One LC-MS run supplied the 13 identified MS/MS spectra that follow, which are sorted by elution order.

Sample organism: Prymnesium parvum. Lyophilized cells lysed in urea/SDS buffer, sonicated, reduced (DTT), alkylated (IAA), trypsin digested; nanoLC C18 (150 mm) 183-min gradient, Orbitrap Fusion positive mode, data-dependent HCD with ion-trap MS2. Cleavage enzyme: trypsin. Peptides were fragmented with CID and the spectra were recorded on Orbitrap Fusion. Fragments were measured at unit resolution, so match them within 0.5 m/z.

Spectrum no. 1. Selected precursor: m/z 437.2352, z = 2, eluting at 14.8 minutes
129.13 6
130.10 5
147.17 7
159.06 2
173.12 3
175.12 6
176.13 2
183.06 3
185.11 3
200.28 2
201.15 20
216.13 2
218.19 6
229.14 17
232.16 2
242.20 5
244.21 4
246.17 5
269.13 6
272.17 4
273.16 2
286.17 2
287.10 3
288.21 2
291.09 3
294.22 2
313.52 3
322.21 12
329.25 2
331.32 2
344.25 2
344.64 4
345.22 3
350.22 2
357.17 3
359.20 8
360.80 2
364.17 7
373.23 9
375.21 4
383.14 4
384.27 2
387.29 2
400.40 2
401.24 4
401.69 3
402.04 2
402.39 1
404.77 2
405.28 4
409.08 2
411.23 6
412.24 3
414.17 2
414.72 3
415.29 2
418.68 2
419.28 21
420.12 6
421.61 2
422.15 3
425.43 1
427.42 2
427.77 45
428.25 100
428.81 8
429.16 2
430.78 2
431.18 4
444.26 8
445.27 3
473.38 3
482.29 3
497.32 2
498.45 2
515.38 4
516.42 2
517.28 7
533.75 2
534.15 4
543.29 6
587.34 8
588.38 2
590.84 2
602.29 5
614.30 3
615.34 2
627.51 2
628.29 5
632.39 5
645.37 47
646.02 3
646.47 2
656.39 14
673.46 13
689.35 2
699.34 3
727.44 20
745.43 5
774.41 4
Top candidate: VEGAAAEVK
Assignment confidence: 0.99
Formula: C37H64N10O14 | Bond coverage: 6 of 8 | Protein: Peptidylamidoglycolate lyase (AB1Y20_020739, A0AB34JYA8) | Taxon: Prymnesium parvum
Peaks accounted for: 129.13 y1-H2O, 147.17 y1, 201.15 a2, 229.14 b2, 246.17 y2, 357.17 b4, 375.21 y3, 427.77 parent-H2O 2+, 517.28 y5, 628.29 b7, 645.37 y7, 727.44 b8, 774.41 y8

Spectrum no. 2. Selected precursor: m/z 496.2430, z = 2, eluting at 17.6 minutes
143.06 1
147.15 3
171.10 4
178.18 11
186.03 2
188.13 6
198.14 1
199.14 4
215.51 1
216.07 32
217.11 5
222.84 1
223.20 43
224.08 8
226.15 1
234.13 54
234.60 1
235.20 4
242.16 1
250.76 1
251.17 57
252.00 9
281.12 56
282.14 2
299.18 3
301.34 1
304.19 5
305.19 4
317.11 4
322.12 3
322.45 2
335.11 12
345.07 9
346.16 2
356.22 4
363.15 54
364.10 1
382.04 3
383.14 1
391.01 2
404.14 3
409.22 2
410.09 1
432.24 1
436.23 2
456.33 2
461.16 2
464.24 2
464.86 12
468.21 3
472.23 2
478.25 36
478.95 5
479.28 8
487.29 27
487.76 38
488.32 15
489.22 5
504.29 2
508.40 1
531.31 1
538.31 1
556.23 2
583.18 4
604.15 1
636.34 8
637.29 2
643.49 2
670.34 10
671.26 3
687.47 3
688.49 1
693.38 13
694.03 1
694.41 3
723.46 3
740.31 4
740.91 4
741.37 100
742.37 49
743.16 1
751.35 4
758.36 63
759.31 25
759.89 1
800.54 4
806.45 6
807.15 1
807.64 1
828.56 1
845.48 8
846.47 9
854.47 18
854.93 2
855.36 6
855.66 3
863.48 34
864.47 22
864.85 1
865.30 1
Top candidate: HIASFSDSK
Assignment confidence: 0.99
Formula: C43H66N12O15 | Bond coverage: 8 of 8 | Protein: Elongation factor 1-beta (AB1Y20_000683, A0AB34K8Q3) | Taxon: Prymnesium parvum
Peaks accounted for: 147.15 y1, 223.20 a2, 234.13 y2, 251.17 b2, 304.19 b3-H2O, 322.12 b3, 409.22 b4, 436.23 y4, 487.29 parent-H2O 2+, 643.49 b6, 670.34 y6, 671.26 y6 isotope, 740.31 b7-H2O, 741.37 y7, 742.37 y7 isotope, 758.36 b7, 759.31 b7 isotope, 845.48 b8, 854.47 y8

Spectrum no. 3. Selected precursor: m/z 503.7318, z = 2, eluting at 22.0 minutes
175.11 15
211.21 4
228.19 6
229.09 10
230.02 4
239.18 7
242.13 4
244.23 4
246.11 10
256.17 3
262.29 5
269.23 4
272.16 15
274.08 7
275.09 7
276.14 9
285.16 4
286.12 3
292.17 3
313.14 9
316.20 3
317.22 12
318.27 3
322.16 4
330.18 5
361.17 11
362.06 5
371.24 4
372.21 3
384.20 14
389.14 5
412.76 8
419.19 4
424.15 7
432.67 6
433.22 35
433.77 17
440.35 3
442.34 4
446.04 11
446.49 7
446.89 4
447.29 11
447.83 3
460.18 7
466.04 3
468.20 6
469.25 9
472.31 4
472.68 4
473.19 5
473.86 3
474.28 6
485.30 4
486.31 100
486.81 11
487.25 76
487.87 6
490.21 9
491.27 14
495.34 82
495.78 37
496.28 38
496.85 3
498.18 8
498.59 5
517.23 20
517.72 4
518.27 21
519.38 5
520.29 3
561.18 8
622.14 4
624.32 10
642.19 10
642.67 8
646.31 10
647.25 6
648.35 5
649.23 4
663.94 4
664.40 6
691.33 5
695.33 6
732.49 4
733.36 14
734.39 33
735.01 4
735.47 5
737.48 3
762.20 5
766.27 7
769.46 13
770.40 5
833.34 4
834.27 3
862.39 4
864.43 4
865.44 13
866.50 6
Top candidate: AAMSEAEAAR
Assignment confidence: 0.99
Formula: C39H67N13O16S | Bond coverage: 7 of 9 | Protein: Calmodulin (AB1Y20_023087, A0AB34JDT0) | Taxon: Prymnesium parvum
Peaks accounted for: 175.11 y1, 229.09 y2-NH3, 246.11 y2 or a3, 256.17 b3-H2O, 274.08 b3, 317.22 y3, 361.17 b4, 490.21 b5, 517.23 y5, 561.18 b6, 646.31 y6, 733.36 y7, 864.43 y8

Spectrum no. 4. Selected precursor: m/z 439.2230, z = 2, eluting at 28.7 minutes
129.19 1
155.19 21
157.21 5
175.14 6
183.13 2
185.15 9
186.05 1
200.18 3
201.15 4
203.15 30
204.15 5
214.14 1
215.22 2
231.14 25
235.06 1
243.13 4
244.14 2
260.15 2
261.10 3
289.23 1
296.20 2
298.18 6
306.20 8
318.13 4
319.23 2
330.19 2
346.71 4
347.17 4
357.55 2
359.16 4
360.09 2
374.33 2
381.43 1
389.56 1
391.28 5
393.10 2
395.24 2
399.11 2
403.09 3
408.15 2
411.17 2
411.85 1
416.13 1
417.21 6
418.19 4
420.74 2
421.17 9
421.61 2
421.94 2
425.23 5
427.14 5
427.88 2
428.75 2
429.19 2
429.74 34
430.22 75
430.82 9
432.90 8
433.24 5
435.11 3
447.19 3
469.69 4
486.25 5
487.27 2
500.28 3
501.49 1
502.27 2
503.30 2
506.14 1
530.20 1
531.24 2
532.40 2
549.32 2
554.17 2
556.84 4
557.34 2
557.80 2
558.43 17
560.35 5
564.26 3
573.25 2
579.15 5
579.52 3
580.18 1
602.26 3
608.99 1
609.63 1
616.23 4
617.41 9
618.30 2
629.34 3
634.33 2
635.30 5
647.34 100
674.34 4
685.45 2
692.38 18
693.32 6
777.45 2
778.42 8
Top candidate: VMSLQDGK
Assignment confidence: 0.99
Formula: C36H64N10O13S | Bond coverage: 5 of 7 | Protein: tryptophan--tRNA ligase (AB1Y20_019789, A0AB34JVY8) | Taxon: Prymnesium parvum
Peaks accounted for: 203.15 a2, 204.15 y2, 231.14 b2, 318.13 b3, 429.19 y4-H2O, 430.22 parent-H2O 2+, 447.19 y4, 560.35 y5, 629.34 y6-H2O, 647.34 y6, 674.34 b6, 778.42 y7

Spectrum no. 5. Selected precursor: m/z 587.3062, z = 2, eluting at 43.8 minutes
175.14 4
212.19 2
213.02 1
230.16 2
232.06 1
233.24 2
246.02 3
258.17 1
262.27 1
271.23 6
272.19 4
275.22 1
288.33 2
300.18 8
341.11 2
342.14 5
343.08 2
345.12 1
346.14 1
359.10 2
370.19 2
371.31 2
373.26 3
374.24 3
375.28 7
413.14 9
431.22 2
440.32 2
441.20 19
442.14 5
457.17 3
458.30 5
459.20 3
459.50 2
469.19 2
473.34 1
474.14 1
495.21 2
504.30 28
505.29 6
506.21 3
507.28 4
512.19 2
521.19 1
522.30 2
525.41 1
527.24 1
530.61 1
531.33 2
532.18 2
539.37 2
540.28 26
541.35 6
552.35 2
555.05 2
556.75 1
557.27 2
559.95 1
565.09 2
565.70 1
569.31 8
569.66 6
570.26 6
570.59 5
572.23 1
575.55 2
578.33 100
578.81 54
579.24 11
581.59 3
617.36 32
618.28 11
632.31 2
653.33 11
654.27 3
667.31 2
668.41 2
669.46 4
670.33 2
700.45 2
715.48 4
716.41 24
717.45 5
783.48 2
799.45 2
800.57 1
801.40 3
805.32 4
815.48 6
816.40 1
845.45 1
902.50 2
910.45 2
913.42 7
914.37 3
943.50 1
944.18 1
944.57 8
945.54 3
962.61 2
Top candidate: QTEVVIEEAR
Assignment confidence: 0.99
Formula: C49H84N14O19 | Bond coverage: 7 of 9 | Protein: IPT/TIG domain-containing protein (AB1Y20_017818, A0AB34JN64) | Taxon: Prymnesium parvum
Peaks accounted for: 175.14 y1, 230.16 b2, 341.11 b3-H2O, 342.14 b3-NH3, 375.28 y3, 441.20 b4-NH3, 442.14 b4-NH3 isotope, 458.30 b4, 504.30 y4, 505.29 y4 isotope, 540.28 b5-NH3, 541.35 b5-NH3 isotope, 557.27 b5, 578.33 parent-H2O 2+, 617.36 y5, 618.28 y5 isotope, 653.33 b6-NH3, 654.27 b6-NH3 isotope, 716.41 y6, 717.45 y6 isotope, 815.48 y7, 816.40 y7 isotope, 944.57 y8, 945.54 y8 isotope

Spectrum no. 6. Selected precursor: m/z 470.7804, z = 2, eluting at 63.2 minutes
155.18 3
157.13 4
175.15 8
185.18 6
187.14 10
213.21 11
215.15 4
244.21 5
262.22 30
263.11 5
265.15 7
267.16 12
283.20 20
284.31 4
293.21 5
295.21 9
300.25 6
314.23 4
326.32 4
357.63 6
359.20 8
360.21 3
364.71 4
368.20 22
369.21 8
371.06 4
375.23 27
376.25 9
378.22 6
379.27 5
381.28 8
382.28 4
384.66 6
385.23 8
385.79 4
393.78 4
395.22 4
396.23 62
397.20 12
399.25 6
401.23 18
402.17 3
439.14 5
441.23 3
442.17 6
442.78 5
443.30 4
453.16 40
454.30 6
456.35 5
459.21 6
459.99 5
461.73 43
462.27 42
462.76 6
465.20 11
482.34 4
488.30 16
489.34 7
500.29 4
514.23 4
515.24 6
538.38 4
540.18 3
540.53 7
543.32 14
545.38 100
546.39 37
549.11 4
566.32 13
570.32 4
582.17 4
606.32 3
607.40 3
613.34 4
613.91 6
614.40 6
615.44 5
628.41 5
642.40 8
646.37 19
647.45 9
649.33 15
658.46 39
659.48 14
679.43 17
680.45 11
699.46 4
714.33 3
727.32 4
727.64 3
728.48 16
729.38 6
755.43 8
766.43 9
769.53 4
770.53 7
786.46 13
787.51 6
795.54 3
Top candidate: GPQIGLLSR
Assignment confidence: 0.99
Formula: C41H73N13O12 | Bond coverage: 7 of 8 | Protein: RNA helicase (AB1Y20_001034, A0AB34KAG5) | Taxon: Prymnesium parvum
Peaks accounted for: 155.18 b2, 157.13 y1-H2O, 175.15 y1, 262.22 y2, 265.15 b3-H2O, 283.20 b3, 368.20 a4, 375.23 y3, 376.25 y3 isotope, 378.22 b4-H2O, 396.23 b4, 397.20 b4 isotope, 453.16 b5, 454.30 b5 isotope, 461.73 parent-H2O 2+, 488.30 y4, 489.34 y4 isotope, 545.38 y5, 546.39 y5 isotope, 566.32 b6, 658.46 y6, 659.48 y6 isotope, 679.43 b7, 766.43 b8, 786.46 y7, 787.51 y7 isotope

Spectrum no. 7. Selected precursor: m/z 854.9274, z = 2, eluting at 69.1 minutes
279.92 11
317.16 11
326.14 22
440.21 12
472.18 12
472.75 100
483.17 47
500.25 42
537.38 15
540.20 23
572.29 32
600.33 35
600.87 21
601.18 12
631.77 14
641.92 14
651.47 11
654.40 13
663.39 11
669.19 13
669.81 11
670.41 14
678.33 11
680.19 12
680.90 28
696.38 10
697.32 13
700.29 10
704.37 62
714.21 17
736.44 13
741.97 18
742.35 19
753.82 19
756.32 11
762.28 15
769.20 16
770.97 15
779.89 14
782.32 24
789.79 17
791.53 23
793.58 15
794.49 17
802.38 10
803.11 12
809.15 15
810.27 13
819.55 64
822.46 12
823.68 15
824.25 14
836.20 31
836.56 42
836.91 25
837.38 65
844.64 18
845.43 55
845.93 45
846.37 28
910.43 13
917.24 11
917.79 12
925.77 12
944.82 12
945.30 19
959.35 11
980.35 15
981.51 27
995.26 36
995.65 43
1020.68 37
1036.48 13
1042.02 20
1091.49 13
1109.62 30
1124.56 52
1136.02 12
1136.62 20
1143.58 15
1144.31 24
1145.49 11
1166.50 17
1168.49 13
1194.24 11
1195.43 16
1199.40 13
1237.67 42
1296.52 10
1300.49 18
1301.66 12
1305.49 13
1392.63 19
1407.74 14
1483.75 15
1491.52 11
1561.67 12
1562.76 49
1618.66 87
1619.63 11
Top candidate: AMVGLLEHEEGPEVAK
Assignment confidence: 0.99
Formula: C74H121N19O25S | Bond coverage: 9 of 15 | Protein: pyridoxal 5'-phosphate synthase (glutamine hydrolyzing) (AB1Y20_006409, A0AB34J3V0) | Taxon: Prymnesium parvum
Peaks accounted for: 317.16 y3, 472.18 b5, 600.33 y6, 696.38 b7-H2O, 704.37 y13 2+, 819.55 y15 2+, 845.93 parent-H2O 2+, 995.65 y9, 1091.49 b10-H2O, 1109.62 b10, 1124.56 y10, 1166.50 b11, 1237.67 y11, 1392.63 b13, 1407.74 y13, 1562.76 b15

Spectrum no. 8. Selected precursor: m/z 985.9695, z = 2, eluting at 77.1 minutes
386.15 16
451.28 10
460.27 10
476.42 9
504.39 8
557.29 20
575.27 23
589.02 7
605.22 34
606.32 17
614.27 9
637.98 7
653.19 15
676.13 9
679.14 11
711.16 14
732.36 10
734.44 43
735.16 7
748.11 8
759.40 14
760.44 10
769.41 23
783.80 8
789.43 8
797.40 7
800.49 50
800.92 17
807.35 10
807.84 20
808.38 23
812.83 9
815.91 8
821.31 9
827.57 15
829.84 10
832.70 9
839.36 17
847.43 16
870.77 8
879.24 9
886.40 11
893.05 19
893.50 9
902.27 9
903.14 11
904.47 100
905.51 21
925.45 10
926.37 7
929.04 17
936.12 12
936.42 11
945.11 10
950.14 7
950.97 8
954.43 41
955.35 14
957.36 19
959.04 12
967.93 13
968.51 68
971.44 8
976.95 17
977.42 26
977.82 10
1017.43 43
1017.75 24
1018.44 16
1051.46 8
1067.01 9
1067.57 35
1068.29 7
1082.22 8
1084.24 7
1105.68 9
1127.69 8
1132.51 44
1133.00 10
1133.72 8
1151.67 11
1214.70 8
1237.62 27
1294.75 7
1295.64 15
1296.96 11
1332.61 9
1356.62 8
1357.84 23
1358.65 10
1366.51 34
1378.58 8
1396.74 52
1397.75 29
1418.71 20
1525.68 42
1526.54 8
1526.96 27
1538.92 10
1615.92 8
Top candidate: DAMKETYDLGLETTQQK
Assignment confidence: 0.99
Formula: C83H135N21O32S | Bond coverage: 12 of 16 | Protein: alanine--glyoxylate transaminase (AB1Y20_022854, A0AB34JE10) | Taxon: Prymnesium parvum
Peaks accounted for: 386.15 y3-NH3, 504.39 y4, 557.29 b5-H2O, 575.27 b5, 605.22 y5, 606.32 y5 isotope, 676.13 b6, 734.44 y6, 821.31 b7-H2O, 827.57 y14 2+, 839.36 b7, 847.43 y7, 893.05 y15 2+, 904.47 y8, 905.51 y8 isotope, 936.42 b8-H2O, 954.43 b8, 955.35 b8 isotope, 976.95 parent-H2O 2+, 1017.43 y9, 1067.57 b9, 1132.51 y10, 1237.62 b11, 1295.64 y11, 1366.51 b12, 1378.58 y12-H2O, 1396.74 y12, 1397.75 y12 isotope, 1525.68 y13, 1526.54 y13 isotope

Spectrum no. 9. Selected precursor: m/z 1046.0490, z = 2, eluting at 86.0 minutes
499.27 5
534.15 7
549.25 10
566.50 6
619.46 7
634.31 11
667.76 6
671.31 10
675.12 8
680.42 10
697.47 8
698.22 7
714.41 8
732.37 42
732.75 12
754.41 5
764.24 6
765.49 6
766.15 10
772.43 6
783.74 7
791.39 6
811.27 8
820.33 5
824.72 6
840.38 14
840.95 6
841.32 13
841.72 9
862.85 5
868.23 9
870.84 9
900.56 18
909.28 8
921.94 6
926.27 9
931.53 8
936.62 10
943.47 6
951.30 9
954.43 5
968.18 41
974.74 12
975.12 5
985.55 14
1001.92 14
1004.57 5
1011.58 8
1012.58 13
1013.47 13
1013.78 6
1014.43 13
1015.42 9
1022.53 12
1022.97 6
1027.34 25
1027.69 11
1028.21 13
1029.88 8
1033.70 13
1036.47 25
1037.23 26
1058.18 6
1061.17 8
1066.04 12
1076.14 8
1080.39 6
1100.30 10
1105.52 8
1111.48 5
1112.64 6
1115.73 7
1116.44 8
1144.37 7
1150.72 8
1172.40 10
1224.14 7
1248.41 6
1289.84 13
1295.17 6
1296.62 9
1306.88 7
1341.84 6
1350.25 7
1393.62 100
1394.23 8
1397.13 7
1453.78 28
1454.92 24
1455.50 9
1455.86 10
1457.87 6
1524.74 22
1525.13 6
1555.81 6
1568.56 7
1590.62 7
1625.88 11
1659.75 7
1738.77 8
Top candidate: GVPVLTMPTTGHGEQLLNAR
Assignment confidence: 0.99
Formula: C90H151N27O28S | Bond coverage: 9 of 19 | Protein: Monogalactosyldiacylglycerol synthase (AB1Y20_001739, A0AB34KE45) | Taxon: Prymnesium parvum
Peaks accounted for: 549.25 b6-H2O, 680.42 b7-H2O, 697.47 y13 2+ or y6-NH3, 714.41 y6, 900.56 y8, 968.18 y18 2+, 1036.47 b11-H2O, 1037.23 parent-H2O 2+, 1248.41 b13, 1296.62 y12, 1393.62 y13, 1524.74 y14, 1625.88 y15, 1738.77 y16

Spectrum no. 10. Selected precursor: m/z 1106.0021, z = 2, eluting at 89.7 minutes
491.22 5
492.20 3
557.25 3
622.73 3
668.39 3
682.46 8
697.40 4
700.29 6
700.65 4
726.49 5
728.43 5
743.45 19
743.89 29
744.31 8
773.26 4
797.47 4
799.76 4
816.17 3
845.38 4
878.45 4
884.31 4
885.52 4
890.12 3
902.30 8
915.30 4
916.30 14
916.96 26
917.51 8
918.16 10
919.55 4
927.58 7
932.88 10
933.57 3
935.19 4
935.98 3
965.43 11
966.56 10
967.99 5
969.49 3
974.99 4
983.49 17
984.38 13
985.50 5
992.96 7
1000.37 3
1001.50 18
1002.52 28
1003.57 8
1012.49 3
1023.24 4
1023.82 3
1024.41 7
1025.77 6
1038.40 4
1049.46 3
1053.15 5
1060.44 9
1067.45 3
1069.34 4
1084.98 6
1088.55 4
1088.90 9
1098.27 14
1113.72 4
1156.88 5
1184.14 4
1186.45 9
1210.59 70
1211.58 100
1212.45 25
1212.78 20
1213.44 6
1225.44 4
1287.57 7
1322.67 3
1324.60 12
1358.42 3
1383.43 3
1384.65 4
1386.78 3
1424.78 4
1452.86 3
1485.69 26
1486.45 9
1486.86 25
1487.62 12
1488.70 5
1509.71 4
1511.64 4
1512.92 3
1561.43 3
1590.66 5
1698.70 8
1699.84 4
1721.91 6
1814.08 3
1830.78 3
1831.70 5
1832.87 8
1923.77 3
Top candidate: EVVADGESTLPGEC(+57.02)YIAMNR
Assignment confidence: 0.90
Formula: C92H147N25O34S2 | Bond coverage: 5 of 19 | Protein: ABM domain-containing protein (AB1Y20_012339, A0AB34IRT0) | Taxon: Prymnesium parvum
Peaks accounted for: 491.22 y4, 682.46 b7-H2O, 700.29 b7, 927.58 y7, 983.49 b10-H2O, 984.38 b10-H2O isotope, 1001.50 b10, 1038.40 y8-H2O, 1210.59 y10, 1424.78 y12, 1511.64 y13

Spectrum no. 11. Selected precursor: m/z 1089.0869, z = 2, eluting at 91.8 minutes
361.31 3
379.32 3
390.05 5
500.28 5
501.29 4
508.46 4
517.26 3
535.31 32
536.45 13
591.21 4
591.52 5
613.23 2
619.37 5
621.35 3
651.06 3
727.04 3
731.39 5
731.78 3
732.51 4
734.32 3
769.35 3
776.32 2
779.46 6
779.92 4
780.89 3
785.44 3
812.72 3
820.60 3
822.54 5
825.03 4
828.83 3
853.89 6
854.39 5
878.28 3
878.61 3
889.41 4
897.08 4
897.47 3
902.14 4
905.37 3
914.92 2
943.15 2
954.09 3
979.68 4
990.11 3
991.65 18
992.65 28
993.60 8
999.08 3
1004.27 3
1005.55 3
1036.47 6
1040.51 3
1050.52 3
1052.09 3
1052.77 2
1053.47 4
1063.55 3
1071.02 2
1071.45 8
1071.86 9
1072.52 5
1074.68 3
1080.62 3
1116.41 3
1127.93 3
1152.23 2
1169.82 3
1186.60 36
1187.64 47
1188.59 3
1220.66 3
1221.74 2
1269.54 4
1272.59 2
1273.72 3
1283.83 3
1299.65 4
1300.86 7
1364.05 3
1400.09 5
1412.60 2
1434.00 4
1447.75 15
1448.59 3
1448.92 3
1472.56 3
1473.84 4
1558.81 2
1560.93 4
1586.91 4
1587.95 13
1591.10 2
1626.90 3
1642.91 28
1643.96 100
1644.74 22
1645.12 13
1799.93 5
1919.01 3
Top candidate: SKYGVPVFLPNGNVNPAYLK
Assignment confidence: 0.90
Formula: C103H157N25O27 | Bond coverage: 6 of 19 | Protein: Uncharacterized protein (AB1Y20_022173, A0AB34JIK0) | Taxon: Prymnesium parvum
Peaks accounted for: 361.31 b3-H2O, 379.32 b3, 517.26 b5-H2O, 535.31 b5, 536.45 b5 isotope, 731.39 b7, 878.61 b8, 991.65 b9, 1186.60 y11, 1299.65 y12, 1586.91 b15, 1642.91 y15

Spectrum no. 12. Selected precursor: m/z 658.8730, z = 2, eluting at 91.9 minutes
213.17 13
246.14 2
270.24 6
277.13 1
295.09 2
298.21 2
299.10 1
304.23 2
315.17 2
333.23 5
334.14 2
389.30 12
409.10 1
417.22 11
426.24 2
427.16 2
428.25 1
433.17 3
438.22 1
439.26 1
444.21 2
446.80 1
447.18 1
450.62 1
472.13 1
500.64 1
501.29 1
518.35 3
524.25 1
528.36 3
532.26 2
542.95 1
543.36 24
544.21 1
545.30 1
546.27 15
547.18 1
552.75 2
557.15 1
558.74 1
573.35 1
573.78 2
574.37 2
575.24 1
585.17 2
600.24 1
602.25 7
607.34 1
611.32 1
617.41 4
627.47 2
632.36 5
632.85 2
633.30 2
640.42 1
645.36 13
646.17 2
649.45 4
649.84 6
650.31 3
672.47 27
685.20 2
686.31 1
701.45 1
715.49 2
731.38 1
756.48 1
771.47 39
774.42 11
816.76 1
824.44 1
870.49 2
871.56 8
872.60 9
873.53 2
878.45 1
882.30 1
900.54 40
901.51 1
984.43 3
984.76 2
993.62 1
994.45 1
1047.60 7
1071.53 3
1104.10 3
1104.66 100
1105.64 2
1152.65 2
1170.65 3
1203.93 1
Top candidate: IVGFEVEPLSVK
Assignment confidence: 0.99
Formula: C62H101N13O18 | Bond coverage: 11 of 11 | Protein: Transmembrane 9 superfamily member (AB1Y20_018718, A0AB34JSY5) | Taxon: Prymnesium parvum
Peaks accounted for: 213.17 b2, 270.24 b3, 333.23 y3, 389.30 a4, 417.22 b4, 518.35 a5, 528.36 b5-H2O, 543.36 y5, 544.21 y5 isotope, 546.27 b5, 547.18 b5 isotope, 552.75 y10 2+, 602.25 y11 2+, 617.41 a6, 645.36 b6, 646.17 b6 isotope, 649.84 parent-H2O 2+, 672.47 y6, 771.47 y7, 774.42 b7, 871.56 b8, 900.54 y8, 901.51 y8 isotope, 984.43 b9, 1047.60 y9, 1071.53 b10, 1104.66 y10, 1105.64 y10 isotope, 1170.65 b11

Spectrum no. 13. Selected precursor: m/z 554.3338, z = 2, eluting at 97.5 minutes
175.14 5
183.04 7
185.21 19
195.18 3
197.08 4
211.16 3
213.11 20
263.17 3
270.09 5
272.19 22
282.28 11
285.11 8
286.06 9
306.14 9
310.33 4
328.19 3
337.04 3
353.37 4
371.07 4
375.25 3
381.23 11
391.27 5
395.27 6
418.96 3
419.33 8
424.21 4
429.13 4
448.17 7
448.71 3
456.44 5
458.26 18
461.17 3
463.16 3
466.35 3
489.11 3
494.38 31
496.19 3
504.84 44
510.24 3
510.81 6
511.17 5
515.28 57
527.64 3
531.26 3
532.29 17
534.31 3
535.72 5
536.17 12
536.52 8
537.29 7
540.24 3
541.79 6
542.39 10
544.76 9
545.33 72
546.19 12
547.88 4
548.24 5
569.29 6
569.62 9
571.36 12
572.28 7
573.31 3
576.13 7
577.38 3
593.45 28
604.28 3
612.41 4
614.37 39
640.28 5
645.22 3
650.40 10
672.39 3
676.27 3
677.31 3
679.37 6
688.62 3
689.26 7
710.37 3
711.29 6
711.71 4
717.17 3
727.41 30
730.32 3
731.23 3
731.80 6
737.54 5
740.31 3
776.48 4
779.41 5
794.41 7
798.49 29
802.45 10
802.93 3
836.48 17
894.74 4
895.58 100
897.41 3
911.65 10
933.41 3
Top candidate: VPLALVGWPR
Assignment confidence: 0.99
Formula: C54H86N14O11 | Bond coverage: 9 of 9 | Protein: Nudix hydrolase domain-containing protein (AB1Y20_011248, A0AB34IMN4) | Taxon: Prymnesium parvum
Peaks accounted for: 175.14 y1, 197.08 b2, 272.19 y2, 282.28 a3, 381.23 b4, 458.26 y3, 494.38 b5, 504.84 y9 2+, 515.28 y4, 545.33 parent-H2O 2+, 593.45 b6, 614.37 y5, 650.40 b7, 710.37 y6-NH3, 727.41 y6, 798.49 y7, 836.48 b8, 911.65 y8